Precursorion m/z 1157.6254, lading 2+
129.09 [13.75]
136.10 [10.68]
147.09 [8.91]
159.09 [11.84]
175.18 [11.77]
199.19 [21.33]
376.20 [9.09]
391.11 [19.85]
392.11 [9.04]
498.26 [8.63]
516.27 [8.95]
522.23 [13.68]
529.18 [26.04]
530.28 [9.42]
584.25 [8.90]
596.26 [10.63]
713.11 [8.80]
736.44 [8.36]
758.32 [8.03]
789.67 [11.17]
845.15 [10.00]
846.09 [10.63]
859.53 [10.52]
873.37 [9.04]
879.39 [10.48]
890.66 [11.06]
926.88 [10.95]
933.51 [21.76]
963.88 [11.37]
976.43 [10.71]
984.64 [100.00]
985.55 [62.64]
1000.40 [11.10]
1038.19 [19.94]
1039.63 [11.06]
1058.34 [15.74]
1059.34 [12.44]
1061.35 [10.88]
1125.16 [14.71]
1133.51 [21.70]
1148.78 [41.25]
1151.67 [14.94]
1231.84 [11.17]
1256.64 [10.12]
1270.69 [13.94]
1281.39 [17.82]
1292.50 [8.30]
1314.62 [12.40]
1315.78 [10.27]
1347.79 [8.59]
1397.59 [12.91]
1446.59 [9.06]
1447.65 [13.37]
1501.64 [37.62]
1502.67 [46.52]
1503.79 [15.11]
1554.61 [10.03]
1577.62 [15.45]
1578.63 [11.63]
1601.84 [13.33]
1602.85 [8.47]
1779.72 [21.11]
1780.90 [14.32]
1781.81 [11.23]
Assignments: 175.18 [y1]; 873.37 [y7]; 1058.34 [y9]; 1314.62 [y11]; 1601.84 [y14]; 584.25 [b6]; 1000.40 [b10]; 1256.64 [b12]; 984.64 [y8-NH3]; 859.53 [a9]; 1148.78 [parent-H2O++]; 985.55 [y8-NH3 isotope]; 1059.34 [y9 isotope]; 1315.78 [y11 isotope]; 1602.85 [y14 isotope]
Assignment: KTLAGLESSIQQGQQQLSELR
Certainty: 45%
Not ruled out: KTIAGLESSIQQGQQQLSELR (confidence 45%)
I/L variants: identical fragment masses.

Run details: Proteolysis was carried out with trypsin. Instrument: Orbitrap Fusion (fragmentation by HCD). Fragment m/z values are accurate only to about 0.5.